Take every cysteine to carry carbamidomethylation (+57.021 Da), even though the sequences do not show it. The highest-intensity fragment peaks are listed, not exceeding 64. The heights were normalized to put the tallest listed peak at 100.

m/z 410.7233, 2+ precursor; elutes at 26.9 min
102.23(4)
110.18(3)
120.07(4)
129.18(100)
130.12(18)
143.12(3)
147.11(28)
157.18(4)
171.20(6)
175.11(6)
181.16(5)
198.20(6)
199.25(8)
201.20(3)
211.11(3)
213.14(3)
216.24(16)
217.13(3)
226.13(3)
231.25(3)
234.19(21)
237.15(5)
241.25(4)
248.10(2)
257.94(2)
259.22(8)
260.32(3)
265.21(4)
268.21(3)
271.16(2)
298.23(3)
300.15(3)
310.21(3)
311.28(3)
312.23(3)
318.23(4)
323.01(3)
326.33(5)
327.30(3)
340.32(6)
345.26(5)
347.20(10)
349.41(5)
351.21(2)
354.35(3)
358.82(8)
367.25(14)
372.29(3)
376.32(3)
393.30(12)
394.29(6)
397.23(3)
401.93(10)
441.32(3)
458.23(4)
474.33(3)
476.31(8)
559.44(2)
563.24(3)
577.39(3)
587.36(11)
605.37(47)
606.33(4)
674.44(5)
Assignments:
- y1, 147.11
- y2, 234.19
- y3, 347.20
- y4, 476.31
- y5, 605.37
- y6(2+), 367.25
- b2, 216.24
- b3, 345.26
- b4, 474.33
- b5, 587.36
- b6, 674.44
- y1-H2O, 129.18
- b2-H2O, 198.20
- b2-NH3, 199.25
- precursor-H2O(2+), 401.93
- y5 isotope, 606.33
Match: SKEELSK - very high
Modified residues: none; Elemental formula: C34H61N9O14; Bonds covered: 6 of 6; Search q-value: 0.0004; Stretches of unproven order: none

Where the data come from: The biological material was derived from Salmonella phage SPN3US. Sample details: material: cells; medium: M9CA medium with glucose. enzyme=trypsin. Instrument used: Orbitrap Fusion Lumos. Fragment tolerance: 0.5 m/z.